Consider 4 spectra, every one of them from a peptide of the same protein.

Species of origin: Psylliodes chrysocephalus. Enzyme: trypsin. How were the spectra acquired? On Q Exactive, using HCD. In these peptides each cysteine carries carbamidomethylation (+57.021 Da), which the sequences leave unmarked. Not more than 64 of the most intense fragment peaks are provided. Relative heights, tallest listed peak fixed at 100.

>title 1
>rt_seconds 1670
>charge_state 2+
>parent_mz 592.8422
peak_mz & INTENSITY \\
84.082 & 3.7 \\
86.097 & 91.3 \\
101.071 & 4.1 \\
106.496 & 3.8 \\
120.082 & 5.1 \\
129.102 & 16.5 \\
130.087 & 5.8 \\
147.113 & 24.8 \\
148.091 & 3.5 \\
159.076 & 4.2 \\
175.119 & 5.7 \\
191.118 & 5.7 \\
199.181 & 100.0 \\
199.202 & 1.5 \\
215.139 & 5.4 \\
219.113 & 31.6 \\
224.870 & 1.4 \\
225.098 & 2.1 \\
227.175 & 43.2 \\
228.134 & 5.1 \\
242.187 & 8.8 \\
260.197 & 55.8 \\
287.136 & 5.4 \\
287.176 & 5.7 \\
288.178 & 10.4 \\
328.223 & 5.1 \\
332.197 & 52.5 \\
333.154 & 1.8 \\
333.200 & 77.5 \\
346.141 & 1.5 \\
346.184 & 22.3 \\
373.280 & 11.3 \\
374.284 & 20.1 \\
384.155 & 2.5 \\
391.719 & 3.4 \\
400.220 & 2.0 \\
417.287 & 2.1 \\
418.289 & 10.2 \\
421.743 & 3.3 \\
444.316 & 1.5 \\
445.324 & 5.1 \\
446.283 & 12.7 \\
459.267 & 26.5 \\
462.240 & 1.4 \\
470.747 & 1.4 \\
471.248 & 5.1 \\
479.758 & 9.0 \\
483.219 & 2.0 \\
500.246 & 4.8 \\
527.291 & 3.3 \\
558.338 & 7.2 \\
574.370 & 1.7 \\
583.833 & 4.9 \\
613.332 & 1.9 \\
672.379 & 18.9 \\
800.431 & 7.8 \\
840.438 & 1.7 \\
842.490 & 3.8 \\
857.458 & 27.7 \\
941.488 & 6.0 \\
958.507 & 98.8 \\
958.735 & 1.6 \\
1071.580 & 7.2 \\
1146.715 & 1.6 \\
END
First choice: IITGQNVLGNR (prob. 0.99)
Fragment assignments: 175.12 y1, 346.18 y3, 459.27 y4, 558.34 y5, 672.38 y6, 800.43 y7, 857.46 y8, 958.51 y9, 479.76 y9++, 227.18 b2, 328.22 b3, 840.44 y8-NH3, 941.49 y9-NH3, 470.75 y9-H2O++, 471.25 y9-NH3++, 527.29 y10-H2O++, 199.18 a2, 583.83 p-H2O++, 159.08 int. TG, 215.14 int. IT, 287.14 int. TGQ, 400.22 int. ITGQ, 86.10 imm(L/I), 101.07 imm(Q)

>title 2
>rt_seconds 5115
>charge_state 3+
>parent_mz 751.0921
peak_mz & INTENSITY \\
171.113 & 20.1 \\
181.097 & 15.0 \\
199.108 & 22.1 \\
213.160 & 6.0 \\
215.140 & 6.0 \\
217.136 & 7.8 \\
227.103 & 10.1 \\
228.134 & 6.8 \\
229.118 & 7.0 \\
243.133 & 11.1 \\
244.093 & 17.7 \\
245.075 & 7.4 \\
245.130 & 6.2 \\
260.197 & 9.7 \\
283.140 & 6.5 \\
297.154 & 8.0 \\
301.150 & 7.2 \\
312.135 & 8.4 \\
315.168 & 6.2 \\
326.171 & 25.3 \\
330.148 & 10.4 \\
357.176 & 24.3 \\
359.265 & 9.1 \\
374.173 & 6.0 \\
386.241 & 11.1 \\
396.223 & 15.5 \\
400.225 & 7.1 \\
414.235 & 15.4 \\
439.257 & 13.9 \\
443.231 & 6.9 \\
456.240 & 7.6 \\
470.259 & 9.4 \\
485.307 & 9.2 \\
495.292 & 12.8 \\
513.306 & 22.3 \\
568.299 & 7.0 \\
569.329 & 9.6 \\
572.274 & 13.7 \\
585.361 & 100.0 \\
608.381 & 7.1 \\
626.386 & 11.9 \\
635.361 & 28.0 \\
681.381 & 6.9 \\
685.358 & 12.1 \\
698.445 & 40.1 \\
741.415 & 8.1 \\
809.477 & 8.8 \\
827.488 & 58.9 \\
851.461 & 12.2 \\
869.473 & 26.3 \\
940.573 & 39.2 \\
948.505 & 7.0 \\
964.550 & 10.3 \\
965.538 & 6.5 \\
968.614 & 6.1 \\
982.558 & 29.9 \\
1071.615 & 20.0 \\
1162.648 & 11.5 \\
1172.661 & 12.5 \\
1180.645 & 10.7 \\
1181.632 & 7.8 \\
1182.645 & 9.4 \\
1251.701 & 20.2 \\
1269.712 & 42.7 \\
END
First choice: LGGSVVLDQLPTMLEIPEVIK (prob. 0.99)
Fragment assignments: 260.20 y2, 359.27 y3, 585.36 y5, 698.45 y6, 827.49 y7, 940.57 y8, 1071.62 y9, 1172.66 y10, 1269.71 y11, 635.36 y11++, 171.11 b2, 228.13 b3, 315.17 b4, 414.24 b5, 513.31 b6, 626.39 b7, 741.42 b8, 869.47 b9, 982.56 b10, 809.48 y7-H2O, 1251.70 y11-H2O, 297.15 b4-H2O, 396.22 b5-H2O, 495.29 b6-H2O, 608.38 b7-H2O, 851.46 b9-H2O, 964.55 b10-H2O, 965.54 b10-NH3, 1162.65 b12-H2O, 386.24 a5, 485.31 a6, 181.10 int. PT-H2O, 199.11 int. PT, 213.16 int. VL, 215.14 int. LE-CO, 217.14 int. ML-CO, 227.10 int. PE, 229.12 int. LD, 243.13 int. LE, 244.09 int. DQ, 245.13 int. ML, 301.15 int. GGSV, 326.17 int. PEV, 330.15 int. PTM, 357.18 int. LDQ, 374.17 int. MLE, 439.26 int. IPEV, 443.23 int. LPTM, 470.26 int. LDQL, 572.27 int. PTMLE, 685.36 int. PTMLEI

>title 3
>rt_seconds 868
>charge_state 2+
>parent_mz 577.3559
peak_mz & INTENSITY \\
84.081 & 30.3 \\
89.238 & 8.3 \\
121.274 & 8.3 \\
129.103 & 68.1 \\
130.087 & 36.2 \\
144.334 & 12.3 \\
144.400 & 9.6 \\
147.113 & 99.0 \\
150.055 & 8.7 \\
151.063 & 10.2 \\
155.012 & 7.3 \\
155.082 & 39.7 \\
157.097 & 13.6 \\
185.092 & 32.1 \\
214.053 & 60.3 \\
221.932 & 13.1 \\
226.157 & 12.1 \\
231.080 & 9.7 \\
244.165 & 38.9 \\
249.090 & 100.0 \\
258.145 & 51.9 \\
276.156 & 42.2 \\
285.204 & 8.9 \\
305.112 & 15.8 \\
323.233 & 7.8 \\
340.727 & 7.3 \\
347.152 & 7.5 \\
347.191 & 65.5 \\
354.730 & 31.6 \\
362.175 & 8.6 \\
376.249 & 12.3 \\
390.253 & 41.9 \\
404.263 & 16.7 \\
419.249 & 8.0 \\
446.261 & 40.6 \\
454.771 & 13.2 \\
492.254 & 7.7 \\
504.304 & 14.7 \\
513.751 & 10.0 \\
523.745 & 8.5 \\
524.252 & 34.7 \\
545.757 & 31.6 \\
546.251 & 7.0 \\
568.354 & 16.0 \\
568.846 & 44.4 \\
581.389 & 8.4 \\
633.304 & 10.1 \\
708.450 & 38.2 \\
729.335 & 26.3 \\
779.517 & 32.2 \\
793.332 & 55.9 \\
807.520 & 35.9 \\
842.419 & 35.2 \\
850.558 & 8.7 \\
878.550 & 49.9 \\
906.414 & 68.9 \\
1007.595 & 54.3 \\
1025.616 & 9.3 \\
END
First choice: RKPQVVVAEK (prob. 0.98)
Fragment assignments: 147.11 y1, 276.16 y2, 347.19 y3, 446.26 y4, 285.20 b2, 708.45 b6, 354.73 b6++, 807.52 b7, 404.26 b7++, 878.55 b8, 1007.60 b9, 504.30 b9++, 129.10 y1-H2O, 130.09 y1-NH3, 258.15 y2-H2O, 850.56 a8, 568.35 p-H2O++, 568.85 p-NH3++, 84.08 imm(K-NH3)
Probably mixed in: TM[Oxidation]ICQNM[Oxidation]PK (2+), giving 244.17 y2, 249.09 b2, 362.18 b3, 633.30 y5, 793.33 y6, 906.41 y7

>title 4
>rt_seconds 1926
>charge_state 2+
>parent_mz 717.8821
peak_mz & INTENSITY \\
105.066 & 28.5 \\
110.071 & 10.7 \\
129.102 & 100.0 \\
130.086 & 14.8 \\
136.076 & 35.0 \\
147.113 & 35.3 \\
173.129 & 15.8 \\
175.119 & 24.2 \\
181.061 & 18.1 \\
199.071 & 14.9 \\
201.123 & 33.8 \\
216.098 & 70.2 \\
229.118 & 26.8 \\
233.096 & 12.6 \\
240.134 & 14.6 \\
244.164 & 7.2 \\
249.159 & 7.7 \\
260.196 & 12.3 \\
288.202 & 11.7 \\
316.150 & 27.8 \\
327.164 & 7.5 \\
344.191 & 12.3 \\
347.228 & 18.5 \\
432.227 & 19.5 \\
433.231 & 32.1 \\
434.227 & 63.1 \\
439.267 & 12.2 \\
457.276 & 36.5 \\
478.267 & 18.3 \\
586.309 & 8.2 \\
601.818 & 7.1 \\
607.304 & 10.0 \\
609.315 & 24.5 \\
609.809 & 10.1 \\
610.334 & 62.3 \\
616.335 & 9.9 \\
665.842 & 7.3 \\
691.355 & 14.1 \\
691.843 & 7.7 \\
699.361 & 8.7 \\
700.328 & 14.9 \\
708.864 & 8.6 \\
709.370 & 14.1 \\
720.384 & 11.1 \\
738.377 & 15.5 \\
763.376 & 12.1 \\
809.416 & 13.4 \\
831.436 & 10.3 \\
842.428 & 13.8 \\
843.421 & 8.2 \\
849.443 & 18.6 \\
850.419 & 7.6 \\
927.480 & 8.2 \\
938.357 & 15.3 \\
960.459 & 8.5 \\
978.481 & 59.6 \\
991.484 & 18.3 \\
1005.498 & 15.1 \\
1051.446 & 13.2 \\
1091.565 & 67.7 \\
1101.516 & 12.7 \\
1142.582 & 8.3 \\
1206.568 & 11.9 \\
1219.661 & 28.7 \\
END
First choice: SQKLEELEMSIK (prob. 0.99)
Fragment assignments: 147.11 y1, 260.20 y2, 347.23 y3, 478.27 y4, 607.30 y5, 720.38 y6, 849.44 y7, 978.48 y8, 1091.57 y9, 1219.66 y10, 610.33 y10++, 216.10 b2, 344.19 b3, 457.28 b4, 129.10 y1-H2O, 130.09 y1-NH3, 831.44 y7-H2O, 960.46 y8-H2O, 601.82 y10-NH3++, 665.84 y11-NH3++, 199.07 b2-NH3, 327.16 b3-NH3, 439.27 b4-H2O, 708.86 p-H2O++, 709.37 p-NH3++, 173.13 int. SI-CO, 201.12 int. SI
Probably mixed in: ERFEDCTLYEAPDHLEK (3+), giving 738.38 y6, 809.42 y7, 1051.45 b8, 1101.52 y9

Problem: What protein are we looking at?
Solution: Uncharacterized protein (PSYICH_LOCUS10826, A0A9P0CZT8).

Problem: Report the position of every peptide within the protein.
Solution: IITGQNVLGNR (41-51), LGGSVVLDQLPTMLEIPEVIK (298-318), RKPQVVVAEK (472-481), SQKLEELEMSIK (565-576).

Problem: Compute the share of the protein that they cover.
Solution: Covered: 54 of 617 residues = 9%.